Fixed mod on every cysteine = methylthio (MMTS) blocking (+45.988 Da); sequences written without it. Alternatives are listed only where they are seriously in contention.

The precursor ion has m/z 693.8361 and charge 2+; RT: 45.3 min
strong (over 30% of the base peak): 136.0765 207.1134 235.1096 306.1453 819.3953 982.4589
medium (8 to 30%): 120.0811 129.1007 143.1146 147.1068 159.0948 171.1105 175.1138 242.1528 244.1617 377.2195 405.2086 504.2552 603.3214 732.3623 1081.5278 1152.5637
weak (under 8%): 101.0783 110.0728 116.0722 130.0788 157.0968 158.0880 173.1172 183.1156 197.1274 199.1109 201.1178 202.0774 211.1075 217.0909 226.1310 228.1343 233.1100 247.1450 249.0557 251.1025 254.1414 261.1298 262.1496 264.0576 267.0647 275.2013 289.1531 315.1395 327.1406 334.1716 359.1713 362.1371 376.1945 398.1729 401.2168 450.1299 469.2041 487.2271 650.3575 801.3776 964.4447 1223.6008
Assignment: YAAVYSEVQNSR
P(correct): 0.99
Theoretical neutral mass: 1385.6575 Da
Error: +0.1 ppm
Measured neutral mass: 1385.658 Da
Order taken from the database: S11-R12
Annotated peaks: 235.1096 is b2+, 982.4589 is y8+, 306.1453 is b3+, 136.0765 is Imm-Y, 819.3953 is y7+, 207.1134 is a2+, 603.3214 is y5+, 1081.5278 is y9+, 1152.5637 is y10+, 732.3623 is y6+, 377.2195 is a4+, 504.2552 is y4+, 405.2086 is b4+, 228.1343 is int(VQ), 376.1945 is y3+, 964.4447 is y8-H2O+, 251.1025 is int(YS), 1223.6008 is y11+, 359.1713 is y3-NH3+, 262.1496 is y2+, 487.2271 is y4-NH3+, 801.3776 is y7-H2O+

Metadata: The sample under study is from Solanum tuberosum. Experimental condition: material: tuber tissue. The proteins underwent trypsin digestion. What were the spectra measured on? Q Exactive.